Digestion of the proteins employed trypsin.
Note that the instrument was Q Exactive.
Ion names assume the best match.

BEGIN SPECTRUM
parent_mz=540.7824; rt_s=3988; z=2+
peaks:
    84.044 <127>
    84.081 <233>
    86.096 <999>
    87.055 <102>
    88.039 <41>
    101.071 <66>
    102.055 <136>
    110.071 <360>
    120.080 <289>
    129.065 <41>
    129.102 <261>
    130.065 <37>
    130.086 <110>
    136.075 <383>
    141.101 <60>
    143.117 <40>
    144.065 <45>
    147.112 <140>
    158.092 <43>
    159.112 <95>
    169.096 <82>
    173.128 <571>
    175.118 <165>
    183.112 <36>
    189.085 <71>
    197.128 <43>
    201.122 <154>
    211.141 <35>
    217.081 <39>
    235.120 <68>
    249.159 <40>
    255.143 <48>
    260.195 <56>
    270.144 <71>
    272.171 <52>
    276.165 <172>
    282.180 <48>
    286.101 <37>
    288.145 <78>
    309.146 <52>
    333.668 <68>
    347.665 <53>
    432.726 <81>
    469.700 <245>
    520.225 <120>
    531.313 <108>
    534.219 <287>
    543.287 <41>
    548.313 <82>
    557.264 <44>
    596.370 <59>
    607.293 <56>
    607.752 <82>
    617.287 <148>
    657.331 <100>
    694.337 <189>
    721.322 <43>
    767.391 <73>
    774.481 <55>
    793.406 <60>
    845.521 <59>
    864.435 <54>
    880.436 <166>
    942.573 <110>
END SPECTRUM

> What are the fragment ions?
y1 +K = 147.112, y2 +L = 260.195, y6 = 694.337, y7 +V = 793.406, y8 +S = 880.436, b2 +SL = 201.122, y1-H2O = 129.102, y1-NH3 = 130.086, b2-H2O = 183.112, b3-H2O = 270.144, a2 = 173.128, imm E-H2O = 84.044, imm K-NH3 = 84.081, imm L/I = 86.096, imm E = 102.055

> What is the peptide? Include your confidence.
* SLSVSESMLK (almost certain)

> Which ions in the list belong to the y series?
y1, y2, y6, y7 and y8.

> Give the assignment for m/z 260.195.
The ion y2 gives the peak at m/z 260.195; it corresponds to the last 2 residues (LK), charge 1+.